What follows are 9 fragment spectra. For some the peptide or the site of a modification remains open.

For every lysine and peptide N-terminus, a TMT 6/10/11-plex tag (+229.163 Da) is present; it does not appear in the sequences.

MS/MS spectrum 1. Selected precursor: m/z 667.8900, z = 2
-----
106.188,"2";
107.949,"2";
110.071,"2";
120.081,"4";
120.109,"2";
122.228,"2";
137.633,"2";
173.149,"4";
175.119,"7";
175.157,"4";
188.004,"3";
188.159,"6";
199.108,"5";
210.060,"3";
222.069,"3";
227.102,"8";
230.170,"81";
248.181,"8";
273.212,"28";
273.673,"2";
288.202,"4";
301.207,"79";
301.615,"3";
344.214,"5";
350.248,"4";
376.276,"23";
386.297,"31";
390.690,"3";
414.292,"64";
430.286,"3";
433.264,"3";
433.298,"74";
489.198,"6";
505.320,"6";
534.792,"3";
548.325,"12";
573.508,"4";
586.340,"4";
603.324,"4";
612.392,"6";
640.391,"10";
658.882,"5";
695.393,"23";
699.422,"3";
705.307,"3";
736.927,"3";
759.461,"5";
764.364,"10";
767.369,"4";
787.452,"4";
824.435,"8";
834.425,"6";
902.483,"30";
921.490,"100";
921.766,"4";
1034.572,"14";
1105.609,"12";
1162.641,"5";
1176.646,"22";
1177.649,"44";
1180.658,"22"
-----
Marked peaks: nothing assigned
Putative IDs: no confident match
Neutral mass: 1333.765 Da

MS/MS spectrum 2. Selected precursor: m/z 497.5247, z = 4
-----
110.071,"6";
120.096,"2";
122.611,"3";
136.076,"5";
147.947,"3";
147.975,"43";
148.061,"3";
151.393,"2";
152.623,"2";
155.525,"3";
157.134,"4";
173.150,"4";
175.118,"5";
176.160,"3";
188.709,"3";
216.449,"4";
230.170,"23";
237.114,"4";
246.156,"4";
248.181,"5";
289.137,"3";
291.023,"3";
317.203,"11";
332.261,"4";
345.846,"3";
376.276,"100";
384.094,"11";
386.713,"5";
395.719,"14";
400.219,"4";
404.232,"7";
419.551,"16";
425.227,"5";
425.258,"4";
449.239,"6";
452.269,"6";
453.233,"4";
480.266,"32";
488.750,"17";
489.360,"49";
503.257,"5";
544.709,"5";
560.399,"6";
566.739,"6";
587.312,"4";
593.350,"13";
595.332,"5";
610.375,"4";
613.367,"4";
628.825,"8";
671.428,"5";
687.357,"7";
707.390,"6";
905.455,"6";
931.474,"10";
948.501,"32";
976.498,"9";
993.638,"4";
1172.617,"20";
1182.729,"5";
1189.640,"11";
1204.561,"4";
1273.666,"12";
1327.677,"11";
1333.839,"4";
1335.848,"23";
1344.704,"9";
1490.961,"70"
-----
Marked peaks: nothing assigned
Putative IDs: no confident match
Neutral mass: 1986.070 Da

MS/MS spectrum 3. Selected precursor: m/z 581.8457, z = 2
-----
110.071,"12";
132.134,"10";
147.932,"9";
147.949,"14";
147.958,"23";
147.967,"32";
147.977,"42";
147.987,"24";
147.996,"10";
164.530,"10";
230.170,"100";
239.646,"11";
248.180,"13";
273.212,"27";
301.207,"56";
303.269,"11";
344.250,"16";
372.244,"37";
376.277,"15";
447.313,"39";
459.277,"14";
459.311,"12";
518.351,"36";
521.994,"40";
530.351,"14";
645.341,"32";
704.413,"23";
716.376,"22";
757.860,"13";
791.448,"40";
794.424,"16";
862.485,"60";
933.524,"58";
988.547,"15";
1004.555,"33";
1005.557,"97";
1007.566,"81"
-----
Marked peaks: nothing assigned
Putative IDs: no reliable match
Neutral mass: 1161.677 Da

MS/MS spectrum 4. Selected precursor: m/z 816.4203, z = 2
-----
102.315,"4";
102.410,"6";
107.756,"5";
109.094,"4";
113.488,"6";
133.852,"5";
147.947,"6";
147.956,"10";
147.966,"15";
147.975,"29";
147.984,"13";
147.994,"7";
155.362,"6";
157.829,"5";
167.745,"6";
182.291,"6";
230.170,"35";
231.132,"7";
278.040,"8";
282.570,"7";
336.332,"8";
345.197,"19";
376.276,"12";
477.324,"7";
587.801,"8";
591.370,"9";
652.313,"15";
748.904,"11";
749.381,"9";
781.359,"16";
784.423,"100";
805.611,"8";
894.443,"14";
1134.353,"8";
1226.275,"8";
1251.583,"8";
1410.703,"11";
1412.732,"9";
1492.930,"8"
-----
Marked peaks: nothing assigned
Putative IDs: no reliable match
Neutral mass: 1630.826 Da

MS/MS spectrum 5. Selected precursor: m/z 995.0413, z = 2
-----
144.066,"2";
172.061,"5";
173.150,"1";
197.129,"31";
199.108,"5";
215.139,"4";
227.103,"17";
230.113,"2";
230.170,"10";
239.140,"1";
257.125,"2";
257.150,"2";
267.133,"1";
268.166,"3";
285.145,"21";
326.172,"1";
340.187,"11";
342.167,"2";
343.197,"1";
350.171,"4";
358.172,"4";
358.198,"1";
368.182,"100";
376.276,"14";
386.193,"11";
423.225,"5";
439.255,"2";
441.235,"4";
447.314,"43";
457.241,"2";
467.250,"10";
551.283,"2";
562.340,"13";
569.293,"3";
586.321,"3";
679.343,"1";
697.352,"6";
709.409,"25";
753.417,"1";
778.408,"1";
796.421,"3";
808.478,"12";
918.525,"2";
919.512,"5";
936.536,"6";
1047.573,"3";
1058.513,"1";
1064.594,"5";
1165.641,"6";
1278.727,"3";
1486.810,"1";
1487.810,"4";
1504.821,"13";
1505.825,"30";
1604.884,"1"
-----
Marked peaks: nothing assigned
Putative IDs: no reliable match
Neutral mass: 1988.068 Da

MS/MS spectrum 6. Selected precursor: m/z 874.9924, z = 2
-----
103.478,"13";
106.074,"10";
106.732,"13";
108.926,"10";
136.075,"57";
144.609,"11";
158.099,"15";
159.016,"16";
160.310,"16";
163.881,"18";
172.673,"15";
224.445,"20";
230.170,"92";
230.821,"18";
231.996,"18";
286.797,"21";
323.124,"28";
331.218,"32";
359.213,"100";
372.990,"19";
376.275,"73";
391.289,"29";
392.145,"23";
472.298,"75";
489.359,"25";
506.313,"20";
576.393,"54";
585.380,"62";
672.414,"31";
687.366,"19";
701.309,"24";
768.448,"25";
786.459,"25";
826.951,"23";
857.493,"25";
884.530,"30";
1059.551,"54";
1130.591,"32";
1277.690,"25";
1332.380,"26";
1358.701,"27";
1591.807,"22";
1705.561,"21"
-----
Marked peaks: nothing assigned
Putative IDs: unassigned
Neutral mass: 1747.970 Da

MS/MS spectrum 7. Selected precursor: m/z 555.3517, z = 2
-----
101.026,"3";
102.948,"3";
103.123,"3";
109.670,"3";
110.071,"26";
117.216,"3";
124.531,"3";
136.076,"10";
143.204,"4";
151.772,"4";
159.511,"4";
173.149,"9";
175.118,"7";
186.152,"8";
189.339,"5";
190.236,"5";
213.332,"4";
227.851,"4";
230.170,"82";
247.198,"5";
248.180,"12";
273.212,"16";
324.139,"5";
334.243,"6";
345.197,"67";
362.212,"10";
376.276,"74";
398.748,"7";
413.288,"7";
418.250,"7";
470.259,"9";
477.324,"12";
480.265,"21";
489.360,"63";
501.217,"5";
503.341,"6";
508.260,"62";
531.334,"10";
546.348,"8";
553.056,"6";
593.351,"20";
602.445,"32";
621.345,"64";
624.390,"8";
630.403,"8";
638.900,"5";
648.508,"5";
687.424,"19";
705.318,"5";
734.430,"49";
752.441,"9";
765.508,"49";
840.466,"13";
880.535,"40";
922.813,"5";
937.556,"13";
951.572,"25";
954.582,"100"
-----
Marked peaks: nothing assigned
Putative IDs: no peptide assigned
Neutral mass: 1108.689 Da

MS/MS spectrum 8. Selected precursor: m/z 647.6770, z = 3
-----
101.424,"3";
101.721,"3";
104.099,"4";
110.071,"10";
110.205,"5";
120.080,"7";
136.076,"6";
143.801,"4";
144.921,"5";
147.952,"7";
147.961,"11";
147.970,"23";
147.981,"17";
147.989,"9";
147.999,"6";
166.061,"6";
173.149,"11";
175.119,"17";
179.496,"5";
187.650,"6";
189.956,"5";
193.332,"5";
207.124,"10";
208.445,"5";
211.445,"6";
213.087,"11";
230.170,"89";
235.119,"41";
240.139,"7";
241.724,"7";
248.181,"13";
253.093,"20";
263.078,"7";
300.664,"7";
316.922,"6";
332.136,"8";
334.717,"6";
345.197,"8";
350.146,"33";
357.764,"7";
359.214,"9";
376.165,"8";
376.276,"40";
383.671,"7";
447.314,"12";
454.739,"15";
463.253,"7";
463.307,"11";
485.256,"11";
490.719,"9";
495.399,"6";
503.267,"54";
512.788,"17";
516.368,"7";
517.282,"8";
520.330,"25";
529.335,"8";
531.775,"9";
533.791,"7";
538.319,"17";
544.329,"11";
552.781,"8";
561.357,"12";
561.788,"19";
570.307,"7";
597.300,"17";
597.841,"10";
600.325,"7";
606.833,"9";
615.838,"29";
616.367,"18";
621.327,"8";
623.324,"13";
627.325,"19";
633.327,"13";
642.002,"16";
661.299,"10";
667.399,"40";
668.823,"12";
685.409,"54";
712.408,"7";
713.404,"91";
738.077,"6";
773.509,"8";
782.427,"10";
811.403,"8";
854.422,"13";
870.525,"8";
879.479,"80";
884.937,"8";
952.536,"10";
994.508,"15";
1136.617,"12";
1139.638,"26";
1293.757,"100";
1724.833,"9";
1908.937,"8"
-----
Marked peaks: [(376.28, "y1 +K"), (463.31, "y2 +S"), (520.33, "y3 +G"), (667.40, "y4 +F"), (782.43, "y5 +D"), (879.48, "y6 +P"), (994.51, "y7 +D"), (359.21, "b1 +E"), (503.27, "b3 +GS"), (600.33, "b4 +P"), (713.40, "b5 +I"), (531.78, "b8 2+ +PHD"), (485.26, "b3-H2O"), (685.41, "a5"), (642.00, "precursor-NH3 3+"), (350.15, "int. PHD"), (110.07, "Imm-H"), (120.08, "Imm-F"), (230.17, "tag ion")]
Putative IDs:
* EGSPIPHDPDFGSK (0.99)
Mass error: +2.4 ppm
Matched intensity: 40%
Cleavages seen: 11 of 13
Neutral mass: 1940.009 Da

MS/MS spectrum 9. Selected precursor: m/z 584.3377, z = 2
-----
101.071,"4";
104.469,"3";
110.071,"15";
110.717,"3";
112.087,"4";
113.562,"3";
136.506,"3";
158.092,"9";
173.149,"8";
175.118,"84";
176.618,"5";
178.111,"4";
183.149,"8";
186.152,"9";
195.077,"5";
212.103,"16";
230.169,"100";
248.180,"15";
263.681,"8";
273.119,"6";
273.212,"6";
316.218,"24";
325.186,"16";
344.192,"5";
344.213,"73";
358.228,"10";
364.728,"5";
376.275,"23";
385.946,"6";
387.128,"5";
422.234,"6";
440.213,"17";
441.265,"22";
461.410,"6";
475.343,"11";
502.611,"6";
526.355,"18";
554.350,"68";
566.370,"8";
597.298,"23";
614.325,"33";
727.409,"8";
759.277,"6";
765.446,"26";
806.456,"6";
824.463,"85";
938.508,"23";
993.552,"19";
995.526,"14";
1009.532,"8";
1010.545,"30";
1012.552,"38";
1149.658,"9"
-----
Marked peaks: [(175.12, "y1 +R"), (614.33, "y5"), (727.41, "y6 +L"), (824.46, "y7 +P"), (344.21, "b1 +N"), (441.27, "b2 +P"), (554.35, "b3 +L"), (765.45, "b5 +PN"), (993.55, "b7 +ID"), (158.09, "y1-NH3"), (273.12, "y2-NH3"), (597.30, "y5-NH3"), (806.46, "y7-H2O"), (316.22, "a1"), (526.36, "a3"), (212.10, "int. PN"), (325.19, "int. LPN"), (440.21, "int. PNID"), (112.09, "Imm-R-NH3"), (230.17, "tag ion")]
Putative IDs:
* NPLPNIDR (0.80)
Neutral mass: 1166.661 Da

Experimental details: Organism: Canis lupus familiaris. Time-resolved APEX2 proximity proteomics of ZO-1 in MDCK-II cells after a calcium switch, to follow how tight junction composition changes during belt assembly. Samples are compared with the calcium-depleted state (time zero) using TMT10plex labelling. APEX2 biotin-phenol labelling, SP3 digestion with trypsin, TMT10plex labelling, high-pH fractionation into 6 fractions, nanoLC on Orbitrap Fusion Lumos, data-dependent acquisition. Proteins were digested with trypsin. The instrument used was Orbitrap Fusion Lumos.